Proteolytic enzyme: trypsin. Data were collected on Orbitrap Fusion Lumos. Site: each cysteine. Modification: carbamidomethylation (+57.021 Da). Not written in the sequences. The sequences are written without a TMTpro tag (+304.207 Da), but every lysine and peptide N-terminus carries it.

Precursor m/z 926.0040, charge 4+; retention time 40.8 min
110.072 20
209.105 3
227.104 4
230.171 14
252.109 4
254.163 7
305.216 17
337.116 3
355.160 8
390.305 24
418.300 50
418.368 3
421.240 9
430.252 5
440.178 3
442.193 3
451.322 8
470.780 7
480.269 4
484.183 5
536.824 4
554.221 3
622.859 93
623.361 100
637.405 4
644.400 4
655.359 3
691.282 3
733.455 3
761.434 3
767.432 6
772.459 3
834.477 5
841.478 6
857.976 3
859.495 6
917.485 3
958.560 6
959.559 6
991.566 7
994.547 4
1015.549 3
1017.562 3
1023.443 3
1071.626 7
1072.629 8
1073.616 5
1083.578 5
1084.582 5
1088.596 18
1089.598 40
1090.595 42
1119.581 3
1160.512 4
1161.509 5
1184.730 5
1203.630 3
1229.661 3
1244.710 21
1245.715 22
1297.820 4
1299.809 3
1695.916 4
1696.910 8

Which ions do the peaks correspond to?
623.361 [y7^2 isotope]; 622.859 [y7^2]; 418.300 [b1]; 390.305 [a1]; 1245.715 [y7 isotope]; 1244.710 [y7]; 110.072 [immonium H]; 305.216 [tag ion]; 451.322 [y1]; 1072.629 [b7 isotope]; 1696.910 [y12-NH3]; 254.163 [int PR]; 991.566 [y5]; 1071.626 [b7]; 841.478 [b5-H2O]; 859.495 [b5]; 959.559 [b6 isotope]; 958.560 [b6]; 1184.730 [b8]; 1084.582 [b17-H2O^2]; 227.104 [int PE]; 252.109 [int HN]; 1297.820 [b9]; 1695.916 [y12-H2O]; 994.547 [b15^2]; 637.405 [y2]; 644.400 [b3]; 209.105 [int HA]; 442.193 [int PEQS]; 772.459 [b4]

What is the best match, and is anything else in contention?
IPEQSVLLLHACAHNPTGVDPRPEQWK
Certainty: very strong, 99%

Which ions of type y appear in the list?
y1, y2, y5 and y7.

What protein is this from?
Aspartate aminotransferase, mitochondrial (Got2, P05202), residues 201 to 227.

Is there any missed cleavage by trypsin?
It has none.